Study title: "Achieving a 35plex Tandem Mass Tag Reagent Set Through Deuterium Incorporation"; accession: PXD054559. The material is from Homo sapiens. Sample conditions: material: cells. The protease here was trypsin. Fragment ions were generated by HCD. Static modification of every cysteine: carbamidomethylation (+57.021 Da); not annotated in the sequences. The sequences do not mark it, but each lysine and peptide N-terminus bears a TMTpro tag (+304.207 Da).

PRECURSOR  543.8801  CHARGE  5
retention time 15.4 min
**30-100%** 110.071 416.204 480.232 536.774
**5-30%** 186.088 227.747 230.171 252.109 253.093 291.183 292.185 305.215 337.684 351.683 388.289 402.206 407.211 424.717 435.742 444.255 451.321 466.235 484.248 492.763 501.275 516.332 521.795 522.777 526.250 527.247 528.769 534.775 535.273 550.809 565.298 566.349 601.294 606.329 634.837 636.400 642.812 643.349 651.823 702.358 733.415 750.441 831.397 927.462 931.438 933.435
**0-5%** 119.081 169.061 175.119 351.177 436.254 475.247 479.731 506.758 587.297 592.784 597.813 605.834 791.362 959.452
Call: MEHEQIETQGQVNHNGQK
Probability: 0.99
Mods: only the fixed ones | Precursor error: -1.9 ppm | Explained intensity: 63% | Stretches of unproven order: G10-Q11, G16-Q17
Peak annotations: 110.071 (Imm-H); 186.088 (int QG); 252.109 (int NH); 305.215 (tag ion); 351.177 (int VNH); 351.683 (b3^2+); 416.204 (b4^2+); 435.742 (y5-NH3^2+); 436.254 (b1); 444.255 (y5^2+); 451.321 (y1); 480.232 (b5^2+); 492.763 (y6-NH3^2+); 501.275 (y6^2+); 536.774 (b6^2+); 550.809 (y7^2+); 565.298 (b2); 592.784 (b7-NH3^2+); 601.294 (b7^2+); 606.329 (y8-NH3^2+); 634.837 (y9-NH3^2+); 636.400 (y3); 642.812 (b8-H2O^2+); 643.349 (y9^2+); 651.823 (b8^2+); 702.358 (b3); 733.415 (y4-NH3); 750.441 (y4); 831.397 (b4); 959.452 (b5)